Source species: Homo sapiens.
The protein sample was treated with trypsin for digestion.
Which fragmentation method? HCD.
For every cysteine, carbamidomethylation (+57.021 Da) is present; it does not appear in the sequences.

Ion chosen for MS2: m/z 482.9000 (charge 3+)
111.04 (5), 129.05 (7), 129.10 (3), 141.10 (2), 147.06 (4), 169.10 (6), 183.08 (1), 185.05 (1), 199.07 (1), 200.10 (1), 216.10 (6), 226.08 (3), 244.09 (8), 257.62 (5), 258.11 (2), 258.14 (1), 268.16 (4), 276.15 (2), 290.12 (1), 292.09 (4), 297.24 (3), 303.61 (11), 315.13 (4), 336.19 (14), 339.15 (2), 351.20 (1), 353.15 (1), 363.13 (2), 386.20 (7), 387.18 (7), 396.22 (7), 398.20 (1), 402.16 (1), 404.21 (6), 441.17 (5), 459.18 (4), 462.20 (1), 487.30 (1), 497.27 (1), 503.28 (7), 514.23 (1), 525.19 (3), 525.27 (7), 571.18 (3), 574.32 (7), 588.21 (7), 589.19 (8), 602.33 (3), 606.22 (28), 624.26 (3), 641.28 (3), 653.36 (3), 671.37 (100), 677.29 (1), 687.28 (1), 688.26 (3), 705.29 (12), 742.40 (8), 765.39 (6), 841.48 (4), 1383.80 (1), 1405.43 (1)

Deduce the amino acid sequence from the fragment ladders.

With a charge of 3+, the precursor at m/z 482.9000 amounts to 1445.678 Da as a neutral molecule.

y ions in order from the C-terminus, measured from water plus a proton (19.018):
y2 276.15: +257.13 = tentatively A + W, or E + K, or R + T, order unknown
y3 404.21: +128.06 = Q
y4 503.28: +99.07 = V
y5 574.32: +71.04 = A
y6 671.37: +97.05 = P
y7 742.40: +71.03 = A
y8 841.48: +99.08 = V
Final y -> MH+: 605.21 = a gap of unknown composition

b series read N-terminus first; origin at a proton (1.007):
b2 244.09: +243.08 = tentatively D + Q, or E + N, or G + W, order unknown
b3 315.13: +71.04 = A
b4 402.16: +87.03 = S
b5 459.18: +57.02 = G
b6 606.22: +147.04 = M(+15.99)
b7 705.29: +99.07 = V

Partial sequence: <gap 243.08>ASGM(+15.99)VAPAVQ<gap 257.13>.

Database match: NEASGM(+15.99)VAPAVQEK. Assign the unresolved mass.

- NE: calculated 243.086, observed 243.08
- EK: calculated 257.138, observed 257.13
The whole peptide comes to 1445.682 Da, against 1445.678 measured.

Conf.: 99%
Peak assignments: 671.37 y6, 606.22 b6, 336.19 y6++, 705.29 b7, 589.19 b6-NH3, 244.09 b2, 742.40 y7, 386.20 y3-H2O, 503.28 y4, 574.32 y5, 387.18 y3-NH3, 525.27 internal PAVQE, 396.22 internal PAVQ, 588.21 b6-H2O, 404.21 y3, 169.10 internal AP, 216.10 a2, 441.17 b5-H2O, 292.09 internal SGM(+15.99), 459.18 b5, 268.16 internal VAP, 315.13 b3, 841.48 y8, 653.36 y6-H2O, 226.08 b2-H2O, 641.28 b7-CH4SO, 688.26 b7-NH3, 129.10 y1-H2O, 363.13 internal ASGM(+15.99), 141.10 internal AP-CO, 258.11 internal QE, 276.15 y2, 687.28 b7-H2O, 258.14 y2-H2O, 677.29 a7, 402.16 b4